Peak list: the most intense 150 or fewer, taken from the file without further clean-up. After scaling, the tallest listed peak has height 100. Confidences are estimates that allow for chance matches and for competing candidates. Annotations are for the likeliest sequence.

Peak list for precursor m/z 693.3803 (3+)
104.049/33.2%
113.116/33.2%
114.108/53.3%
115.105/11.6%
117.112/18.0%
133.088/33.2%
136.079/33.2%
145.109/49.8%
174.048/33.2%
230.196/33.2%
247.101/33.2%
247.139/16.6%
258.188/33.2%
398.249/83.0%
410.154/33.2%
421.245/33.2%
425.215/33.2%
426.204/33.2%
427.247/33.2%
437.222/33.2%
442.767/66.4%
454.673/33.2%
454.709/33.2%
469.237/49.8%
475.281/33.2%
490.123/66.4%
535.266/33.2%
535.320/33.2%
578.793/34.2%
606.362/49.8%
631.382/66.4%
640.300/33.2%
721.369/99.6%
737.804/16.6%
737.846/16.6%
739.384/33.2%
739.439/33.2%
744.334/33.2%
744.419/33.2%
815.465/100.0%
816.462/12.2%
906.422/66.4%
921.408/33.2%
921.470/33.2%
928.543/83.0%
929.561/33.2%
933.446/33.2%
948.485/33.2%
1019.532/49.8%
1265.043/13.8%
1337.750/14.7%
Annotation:
m/z 744.419: y7
m/z 815.465: y8 +A
m/z 928.543: y9 +I
m/z 258.188: b1 +(itraq4)-L
m/z 421.245: b2 +Y
m/z 721.369: b5 +NAD
m/z 906.422: b7 +QG
m/z 606.362: y12-H2O++
m/z 230.196: a1
m/z 104.049: imm M
m/z 145.109: whole tag
m/z 114.108: tag reporter
m/z 115.105: tag reporter
m/z 117.112: tag reporter
m/z 816.462: y8 isotope
m/z 929.561: y9 isotope
Possible identities: {"(itraq4)-LYNADQGMLIALANTGIR": 0.90}
PTMs: an iTRAQ 4-plex tag on the N-terminus
Chemical formula: C88[13C]3H152N25[15N]O27S
Theoretical neutral mass: 2077.1112 Da
Precursor error: +3.8 ppm
Backbone bonds with an ion: 7 of 17
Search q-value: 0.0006
From protein: glucan endo-1,3-beta-D-glucosidase (COLO4_25905, A0A1R3HZG1)

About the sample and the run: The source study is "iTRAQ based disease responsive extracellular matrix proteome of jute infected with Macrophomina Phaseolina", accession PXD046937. The origin of the sample is Corchorus olitorius. The sample: run type: fraction series; material: seedling extracellular matrix; extract: CaCl2-extracted cell wall proteins; itraq mix: uninfected control (114), Macrophomina phaseolina infected 24 h (115), 48 h (116), 96 h (117); fraction: SCX fraction 5. Proteins were cut into peptides with trypsin. Data acquired on TripleTOF 6600.